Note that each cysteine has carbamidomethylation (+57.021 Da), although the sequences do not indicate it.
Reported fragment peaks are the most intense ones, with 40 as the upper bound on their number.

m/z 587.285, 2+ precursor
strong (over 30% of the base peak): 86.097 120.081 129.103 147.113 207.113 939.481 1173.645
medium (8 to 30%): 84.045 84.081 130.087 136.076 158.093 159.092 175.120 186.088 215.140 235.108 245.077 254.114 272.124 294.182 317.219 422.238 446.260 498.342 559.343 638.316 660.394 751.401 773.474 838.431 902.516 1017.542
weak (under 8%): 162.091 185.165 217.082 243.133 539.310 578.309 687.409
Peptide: [Acetyl]-SDSDTQPLLR - possible, 60%; or TTGEFGASGAFK as its M+1 isotope - unlikely, 15%
Precursor neutral mass: 1172.555 Da
Peak annotations (first sequence): 175.120 = y1, 498.342 = y4, 245.077 = b2, 158.093 = y1-NH3, 217.082 = a2, 84.045 = imm Q-NH3, 86.097 = imm L/I

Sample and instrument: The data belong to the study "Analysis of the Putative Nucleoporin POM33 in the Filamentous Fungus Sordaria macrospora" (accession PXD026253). Derived from Sordaria macrospora. Sample details: material: mycelium; medium: biomalt maize medium (BMM), liquid; time: 3 days growth; extract: anti-TagRFP-T pulldown, in-gel tryptic digest. Proteolysis was carried out with trypsin. MS/MS acquired on Q Exactive HF. Processing: isotope clusters collapsed and converted to charge 1; other peaks left as measured.